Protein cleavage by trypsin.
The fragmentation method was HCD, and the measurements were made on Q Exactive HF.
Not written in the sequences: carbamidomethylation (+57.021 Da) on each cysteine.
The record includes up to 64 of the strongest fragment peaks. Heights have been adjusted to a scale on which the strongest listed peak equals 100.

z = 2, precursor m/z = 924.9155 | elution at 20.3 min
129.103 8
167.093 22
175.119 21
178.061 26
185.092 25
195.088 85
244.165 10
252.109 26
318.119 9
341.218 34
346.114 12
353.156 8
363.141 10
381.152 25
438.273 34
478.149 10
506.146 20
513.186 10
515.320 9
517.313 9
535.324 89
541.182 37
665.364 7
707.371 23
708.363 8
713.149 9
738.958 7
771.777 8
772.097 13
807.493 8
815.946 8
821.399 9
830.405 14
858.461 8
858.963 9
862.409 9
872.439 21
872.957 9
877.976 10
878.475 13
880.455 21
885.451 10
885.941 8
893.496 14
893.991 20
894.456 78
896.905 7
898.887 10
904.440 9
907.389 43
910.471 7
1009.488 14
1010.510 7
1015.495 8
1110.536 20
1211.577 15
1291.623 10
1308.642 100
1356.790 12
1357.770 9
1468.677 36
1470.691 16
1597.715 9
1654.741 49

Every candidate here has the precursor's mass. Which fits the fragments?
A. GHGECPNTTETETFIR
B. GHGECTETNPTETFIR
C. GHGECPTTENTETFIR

C fits best. The matched b and y ions number 11 for A, 10 for B and 14 for C.

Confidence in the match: confident, 99%
Fragment assignments:
- a(2), 167.093
- y(1), 175.119
- b(2), 195.088
- b(3), 252.109
- a(4), 353.156
- b(4)-H2O, 363.141
- b(4), 381.152
- a(5), 513.186
- b(5), 541.182
- y(5), 665.364
- y(7), 880.455
- y(8), 1009.488
- y(9), 1110.536
- y(10), 1211.577
- y(11)-NH3, 1291.623
- y(11), 1308.642
- y(12), 1468.677
- y(13), 1597.715
- y(14), 1654.741